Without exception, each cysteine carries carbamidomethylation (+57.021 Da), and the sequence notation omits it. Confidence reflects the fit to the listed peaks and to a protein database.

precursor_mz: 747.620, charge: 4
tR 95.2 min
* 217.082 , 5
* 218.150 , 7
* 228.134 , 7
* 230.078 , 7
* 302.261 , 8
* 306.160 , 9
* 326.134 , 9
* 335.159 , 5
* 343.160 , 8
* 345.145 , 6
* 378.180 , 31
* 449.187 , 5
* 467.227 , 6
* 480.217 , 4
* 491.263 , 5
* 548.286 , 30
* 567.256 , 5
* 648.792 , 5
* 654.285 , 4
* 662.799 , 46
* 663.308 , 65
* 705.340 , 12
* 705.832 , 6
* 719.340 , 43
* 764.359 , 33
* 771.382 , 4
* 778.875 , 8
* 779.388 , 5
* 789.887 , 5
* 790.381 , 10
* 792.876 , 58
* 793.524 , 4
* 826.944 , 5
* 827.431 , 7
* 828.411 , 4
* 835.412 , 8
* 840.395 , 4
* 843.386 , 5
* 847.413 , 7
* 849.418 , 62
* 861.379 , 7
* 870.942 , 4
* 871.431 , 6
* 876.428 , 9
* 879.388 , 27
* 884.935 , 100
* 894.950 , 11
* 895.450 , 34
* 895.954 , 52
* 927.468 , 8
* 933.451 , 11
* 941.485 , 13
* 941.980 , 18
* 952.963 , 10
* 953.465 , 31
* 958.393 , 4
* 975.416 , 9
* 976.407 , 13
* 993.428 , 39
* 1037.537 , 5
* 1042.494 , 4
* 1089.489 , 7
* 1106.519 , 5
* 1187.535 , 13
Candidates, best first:
1. DLNHSYINTEHIFLALLNDTDGICAK (very strong)
Mods: only the fixed ones
Cleavages seen: 18 of 25
Observed mass: 2986.451 Da
Order not fixed by the main ion series: D1-N3, Y6-E10, A25-K26
Peaks accounted for: y2 218.150, y3 378.180, y4 491.263, y5 548.286, y6 663.308, y7 764.359, y8 879.388, y9 993.428, y10 1106.519, b3 343.160, b4 480.217, b5 567.256, b10 1187.535, b11²⁺ 662.799, b12²⁺ 719.340, b13²⁺ 792.876, b14²⁺ 849.418, b15²⁺ 884.935, b16²⁺ 941.485, y8-H2O 861.379, y9-H2O 975.416, y9-NH3 976.407, y10-NH3 1089.489, b3-NH3 326.134, b11-NH3²⁺ 654.285, b15-NH3²⁺ 876.428, internal DT 217.082, internal LN 228.134, internal ND 230.078, b16²⁺ isotope 941.980

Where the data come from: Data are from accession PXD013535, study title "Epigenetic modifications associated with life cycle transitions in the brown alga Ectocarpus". This one is from Ectocarpus siliculosus. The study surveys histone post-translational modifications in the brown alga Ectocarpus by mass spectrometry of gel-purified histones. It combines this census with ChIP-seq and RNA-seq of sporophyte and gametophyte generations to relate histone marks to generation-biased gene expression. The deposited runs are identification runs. Sample conditions: strain: Ec32; material: histones from isolated nuclei; extract: acid-extracted histones, SDS-PAGE gel band, protease digest. The peptides result from digestion with trypsin. Instrument: Q Exactive HF-X (fragmentation by HCD).